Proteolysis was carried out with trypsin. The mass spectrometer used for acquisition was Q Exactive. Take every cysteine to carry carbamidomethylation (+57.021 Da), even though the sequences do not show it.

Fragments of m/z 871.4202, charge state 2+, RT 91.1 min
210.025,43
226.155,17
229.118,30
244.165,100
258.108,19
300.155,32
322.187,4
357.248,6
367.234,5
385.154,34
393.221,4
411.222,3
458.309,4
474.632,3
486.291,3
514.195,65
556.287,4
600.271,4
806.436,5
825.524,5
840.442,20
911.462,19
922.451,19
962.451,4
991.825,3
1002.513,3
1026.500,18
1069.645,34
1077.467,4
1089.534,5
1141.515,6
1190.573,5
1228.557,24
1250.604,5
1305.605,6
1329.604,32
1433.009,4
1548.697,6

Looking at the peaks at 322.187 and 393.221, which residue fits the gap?
That is a gap of 71.034, so it matches alanine (A) (residue mass 71.037).

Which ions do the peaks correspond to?
y2 322.19 | y3 393.22 | y4 556.29 | y7 840.44 | y9 1026.50 | y11 1228.56 | y12 1329.60 | b2 229.12 | b3 300.16

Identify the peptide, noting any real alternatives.
LDAITSDDAGNIYAFR
Chance of being right: 99%
Competing matches: n/a

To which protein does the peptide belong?
Hemopexin (hpxa, A0A1S3PQV6), residues 264 to 279.

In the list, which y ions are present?
y2, y3, y4, y7, y9, y11 and y12.

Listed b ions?
b2 and b3.